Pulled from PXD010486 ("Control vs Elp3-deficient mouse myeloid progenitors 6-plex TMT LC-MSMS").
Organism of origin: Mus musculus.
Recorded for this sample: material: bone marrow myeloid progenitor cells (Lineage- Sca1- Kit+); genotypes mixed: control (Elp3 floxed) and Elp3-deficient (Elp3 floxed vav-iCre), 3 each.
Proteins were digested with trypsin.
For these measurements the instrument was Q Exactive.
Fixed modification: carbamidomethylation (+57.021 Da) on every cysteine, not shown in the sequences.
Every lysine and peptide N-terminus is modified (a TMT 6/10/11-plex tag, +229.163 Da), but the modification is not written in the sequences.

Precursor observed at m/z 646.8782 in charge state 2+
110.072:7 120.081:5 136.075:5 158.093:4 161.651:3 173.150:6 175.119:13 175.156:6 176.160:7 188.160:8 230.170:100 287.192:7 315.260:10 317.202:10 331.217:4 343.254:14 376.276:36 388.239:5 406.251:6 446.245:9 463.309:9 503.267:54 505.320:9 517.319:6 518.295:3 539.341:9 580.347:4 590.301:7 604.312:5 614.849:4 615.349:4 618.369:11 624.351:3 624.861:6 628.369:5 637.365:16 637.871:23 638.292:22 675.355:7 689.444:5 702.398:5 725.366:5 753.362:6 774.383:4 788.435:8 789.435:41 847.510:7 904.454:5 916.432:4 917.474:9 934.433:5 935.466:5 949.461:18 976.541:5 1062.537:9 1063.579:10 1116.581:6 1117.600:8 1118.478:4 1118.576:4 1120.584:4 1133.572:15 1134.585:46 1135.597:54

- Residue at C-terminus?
  Lysine, written K.

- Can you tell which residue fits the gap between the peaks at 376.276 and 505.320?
  It works out to 129.044, which fits glutamate (E) (residue mass 129.043).

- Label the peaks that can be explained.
  y(1) (376.276) | y(2) (505.320) | y(4) (689.444) | y(6) (847.510) | b(1) (317.202) | b(2) (446.245) | b(3) (503.267) | b(4) (604.312) | b(5) (675.355) | b(6) (788.435) | b(7) (917.474) | precursor-H2O^2+ (637.871) | whole tag (230.170)

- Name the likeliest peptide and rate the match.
  SQ[Deamidated]GTALEK
Confidence: 0.99

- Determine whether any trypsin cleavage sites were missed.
  No missed cleavages.

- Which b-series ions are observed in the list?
  b1, b2, b3, b4, b5, b6 and b7.

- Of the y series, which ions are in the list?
  y1, y2, y4 and y6.

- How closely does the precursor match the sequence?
  theoretical_mz=646.8767; error=+2.3 ppm.